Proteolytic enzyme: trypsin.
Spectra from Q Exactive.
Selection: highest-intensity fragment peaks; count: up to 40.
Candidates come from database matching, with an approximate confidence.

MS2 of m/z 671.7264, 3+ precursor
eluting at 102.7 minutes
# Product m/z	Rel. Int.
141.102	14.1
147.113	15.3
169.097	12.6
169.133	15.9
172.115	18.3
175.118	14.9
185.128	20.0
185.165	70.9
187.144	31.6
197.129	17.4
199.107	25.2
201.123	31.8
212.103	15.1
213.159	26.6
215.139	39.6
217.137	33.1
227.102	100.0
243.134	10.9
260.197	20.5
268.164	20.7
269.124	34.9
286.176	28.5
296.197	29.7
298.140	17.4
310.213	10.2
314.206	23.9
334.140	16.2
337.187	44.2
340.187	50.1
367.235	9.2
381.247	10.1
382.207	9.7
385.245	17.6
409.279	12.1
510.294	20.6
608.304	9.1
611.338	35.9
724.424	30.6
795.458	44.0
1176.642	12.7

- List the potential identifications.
  1. LVTLAPELPNGLALTSYLK, secure

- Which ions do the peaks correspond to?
  147.113 is y1, 260.197 is y2, 510.294 is y4, 611.338 is y5, 795.458 is y7, 213.159 is b2, 314.206 is b3, 724.424 is b7, 296.197 is b3-18, 409.279 is b4-18, 185.165 is a2, 268.164 is internal-TLA-18, 269.124 is internal-PNG, 286.176 is internal-TLA, 298.140 is internal-APE, 340.187 is internal-PEL, 382.207 is internal-LPNG, 385.245 is internal-VTLA, 608.304 is internal-PELPNG